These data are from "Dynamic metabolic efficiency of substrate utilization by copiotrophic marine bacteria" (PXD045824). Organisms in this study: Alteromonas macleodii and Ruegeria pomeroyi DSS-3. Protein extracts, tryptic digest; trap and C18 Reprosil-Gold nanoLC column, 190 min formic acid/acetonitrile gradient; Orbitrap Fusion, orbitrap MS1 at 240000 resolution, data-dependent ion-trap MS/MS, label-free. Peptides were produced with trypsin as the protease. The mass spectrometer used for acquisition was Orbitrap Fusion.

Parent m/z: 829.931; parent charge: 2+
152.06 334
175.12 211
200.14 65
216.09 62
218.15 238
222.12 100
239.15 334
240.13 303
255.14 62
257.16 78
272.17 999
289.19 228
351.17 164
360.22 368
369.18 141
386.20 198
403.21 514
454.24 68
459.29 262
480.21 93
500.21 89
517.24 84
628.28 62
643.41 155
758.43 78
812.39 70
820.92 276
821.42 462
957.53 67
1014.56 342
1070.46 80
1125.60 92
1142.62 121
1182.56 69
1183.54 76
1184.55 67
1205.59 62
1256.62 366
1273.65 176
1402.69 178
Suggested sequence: QKEMQGQADAIVAAAK
P(correct): 99%
Chemical formula: C69H119N21O24S | Explained intensity: 64% | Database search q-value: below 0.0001 | From protein: ATP synthase subunit b (atpF, Q5LNH2) | Observed mass: 1657.847 Da | Stretches of unproven order: Q1-K2, Q7-A8, A10-I11, A15-K16
Assigned peaks: y2-H2O at 200.14 | y2 at 218.15 | b2-H2O at 239.15 | b2-NH3 at 240.13 | b2 at 257.16 | y3 at 289.19 | y4 at 360.22 | b3-NH3 at 369.18 | b3 at 386.20 | y5 at 459.29 | b4-NH3 at 500.21 | b4 at 517.24 | b5-NH3 at 628.28 | y7 at 643.41 | y8 at 758.43 | p-H2O^2 at 820.92 | p-NH3^2 at 821.42 | y10 at 957.53 | y11 at 1014.56 | b10-NH3 at 1070.46 | y12-NH3 at 1125.60 | y12 at 1142.62 | b11-H2O at 1182.56 | b11-NH3 at 1183.54 | y13-NH3 at 1256.62 | y13 at 1273.65 | y14 at 1402.69